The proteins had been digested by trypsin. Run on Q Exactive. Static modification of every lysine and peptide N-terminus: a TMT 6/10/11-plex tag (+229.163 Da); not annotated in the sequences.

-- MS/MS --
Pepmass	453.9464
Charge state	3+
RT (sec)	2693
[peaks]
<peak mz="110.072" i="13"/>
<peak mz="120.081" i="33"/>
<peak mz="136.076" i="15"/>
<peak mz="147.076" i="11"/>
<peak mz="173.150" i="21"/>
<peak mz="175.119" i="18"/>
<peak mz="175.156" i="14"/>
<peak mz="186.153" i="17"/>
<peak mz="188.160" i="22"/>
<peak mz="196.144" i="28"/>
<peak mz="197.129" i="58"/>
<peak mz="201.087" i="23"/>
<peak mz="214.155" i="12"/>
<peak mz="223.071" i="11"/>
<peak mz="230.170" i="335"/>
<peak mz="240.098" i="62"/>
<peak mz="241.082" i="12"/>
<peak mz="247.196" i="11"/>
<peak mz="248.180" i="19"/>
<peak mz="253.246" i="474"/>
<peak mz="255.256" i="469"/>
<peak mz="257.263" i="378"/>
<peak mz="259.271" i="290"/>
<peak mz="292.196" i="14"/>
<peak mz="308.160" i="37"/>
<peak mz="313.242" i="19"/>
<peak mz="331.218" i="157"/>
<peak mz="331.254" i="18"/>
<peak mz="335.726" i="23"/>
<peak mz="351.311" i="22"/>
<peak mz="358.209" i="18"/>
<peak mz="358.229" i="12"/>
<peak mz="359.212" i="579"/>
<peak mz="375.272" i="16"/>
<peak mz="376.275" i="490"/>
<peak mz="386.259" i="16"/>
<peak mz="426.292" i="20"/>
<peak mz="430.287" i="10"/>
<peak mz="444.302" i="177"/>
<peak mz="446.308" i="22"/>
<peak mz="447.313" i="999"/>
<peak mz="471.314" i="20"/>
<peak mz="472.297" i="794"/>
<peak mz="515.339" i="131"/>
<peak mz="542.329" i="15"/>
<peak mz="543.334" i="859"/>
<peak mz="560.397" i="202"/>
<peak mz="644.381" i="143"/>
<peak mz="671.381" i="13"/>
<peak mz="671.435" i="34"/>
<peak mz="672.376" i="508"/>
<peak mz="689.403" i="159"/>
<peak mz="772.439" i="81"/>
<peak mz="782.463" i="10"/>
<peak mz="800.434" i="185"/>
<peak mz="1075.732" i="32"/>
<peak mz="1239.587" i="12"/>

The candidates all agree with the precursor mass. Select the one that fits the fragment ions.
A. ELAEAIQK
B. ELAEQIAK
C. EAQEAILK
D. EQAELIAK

ELAEQIAK, listed as B. Matched ions (b and y): 5 for A, 8 for B, 2 for C and 5 for D.

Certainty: 0.99
Fragment annotation: 201.087 (int. AE) | 230.170 (intact tag) | 331.218 (a1) | 359.212 (b1) | 376.275 (y1) | 430.287 (y2-NH3) | 444.302 (a2) | 447.313 (y2) | 472.297 (b2) | 515.339 (a3) | 543.334 (b3) | 560.397 (y3) | 644.381 (a4) | 671.435 (y4-NH3) | 672.376 (b4) | 772.439 (a5) | 800.434 (b5)